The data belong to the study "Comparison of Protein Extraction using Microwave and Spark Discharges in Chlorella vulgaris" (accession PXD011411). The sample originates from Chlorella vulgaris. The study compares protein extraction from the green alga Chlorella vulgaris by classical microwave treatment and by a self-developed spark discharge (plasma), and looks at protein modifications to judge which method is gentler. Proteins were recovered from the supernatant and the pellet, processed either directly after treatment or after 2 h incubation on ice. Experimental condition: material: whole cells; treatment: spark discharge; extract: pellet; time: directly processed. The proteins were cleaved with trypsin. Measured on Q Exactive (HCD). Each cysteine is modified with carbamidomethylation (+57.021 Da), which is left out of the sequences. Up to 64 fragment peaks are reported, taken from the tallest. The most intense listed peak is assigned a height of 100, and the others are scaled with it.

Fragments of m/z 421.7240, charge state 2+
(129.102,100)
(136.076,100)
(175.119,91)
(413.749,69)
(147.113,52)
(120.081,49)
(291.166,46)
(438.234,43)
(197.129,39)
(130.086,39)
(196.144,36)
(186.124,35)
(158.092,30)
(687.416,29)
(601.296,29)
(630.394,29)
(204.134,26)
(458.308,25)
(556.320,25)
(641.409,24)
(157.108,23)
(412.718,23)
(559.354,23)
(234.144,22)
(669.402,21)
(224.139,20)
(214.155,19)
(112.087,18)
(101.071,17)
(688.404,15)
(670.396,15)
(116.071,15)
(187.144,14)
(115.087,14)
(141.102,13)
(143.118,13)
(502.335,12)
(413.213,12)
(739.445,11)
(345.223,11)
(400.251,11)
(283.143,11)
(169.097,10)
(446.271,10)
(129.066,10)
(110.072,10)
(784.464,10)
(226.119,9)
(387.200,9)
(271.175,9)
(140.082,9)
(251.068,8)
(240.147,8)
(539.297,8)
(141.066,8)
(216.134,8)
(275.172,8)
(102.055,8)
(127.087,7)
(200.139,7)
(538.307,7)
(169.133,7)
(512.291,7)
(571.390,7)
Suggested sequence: QLYFGSK [99%]
Precursor mass error: +0.1 ppm | Share of listed intensity explained: 40% | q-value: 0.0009 | Source protein: NADH dehydrogenase [ubiquinone] iron-sulfur protein 4, mitochondrial (D9Q98_002728, A0A9D4YZK4) | Species: Chlorella vulgaris | Neutral mass: 841.433 Da | Stretches of unproven order: Q1-L2
Identified fragments:
(129.102,100) <y1-H2O>
(136.076,100) <Imm-Y>
(175.119,91) <unassigned>
(413.749,69) <unassigned>
(147.113,52) <y1>
(120.081,49) <Imm-F>
(291.166,46) <y3>
(438.234,43) <y4>
(197.129,39) <unassigned>
(130.086,39) <y1-NH3>
(196.144,36) <unassigned>
(186.124,35) <unassigned>
(158.092,30) <unassigned>
(687.416,29) <unassigned>
(601.296,29) <y5>
(630.394,29) <unassigned>
(204.134,26) <unassigned>
(458.308,25) <unassigned>
(556.320,25) <unassigned>
(641.409,24) <unassigned>
(157.108,23) <unassigned>
(412.718,23) <p-H2O++>
(559.354,23) <unassigned>
(234.144,22) <y2>
(669.402,21) <unassigned>
(224.139,20) <b2-H2O>
(214.155,19) <a2>
(112.087,18) <unassigned>
(101.071,17) <a1>
(688.404,15) <unassigned>
(670.396,15) <unassigned>
(116.071,15) <unassigned>
(187.144,14) <unassigned>
(115.087,14) <unassigned>
(141.102,13) <unassigned>
(143.118,13) <unassigned>
(502.335,12) <unassigned>
(413.213,12) <p-NH3++>
(739.445,11) <unassigned>
(345.223,11) <unassigned>
(400.251,11) <unassigned>
(283.143,11) <unassigned>
(169.097,10) <unassigned>
(446.271,10) <unassigned>
(129.066,10) <unassigned>
(110.072,10) <unassigned>
(784.464,10) <unassigned>
(226.119,9) <unassigned>
(387.200,9) <b3-H2O>
(271.175,9) <unassigned>
(140.082,9) <unassigned>
(251.068,8) <unassigned>
(240.147,8) <unassigned>
(539.297,8) <unassigned>
(141.066,8) <unassigned>
(216.134,8) <y2-H2O>
(275.172,8) <unassigned>
(102.055,8) <unassigned>
(127.087,7) <unassigned>
(200.139,7) <unassigned>
(538.307,7) <unassigned>
(169.133,7) <unassigned>
(512.291,7) <unassigned>
(571.390,7) <unassigned>
Apparently also in the isolation window: RQLGTLR (2+), giving 175.119 y1, 446.271 y4, 556.320 b5, 559.354 y5, 669.402 b6, 687.416 y6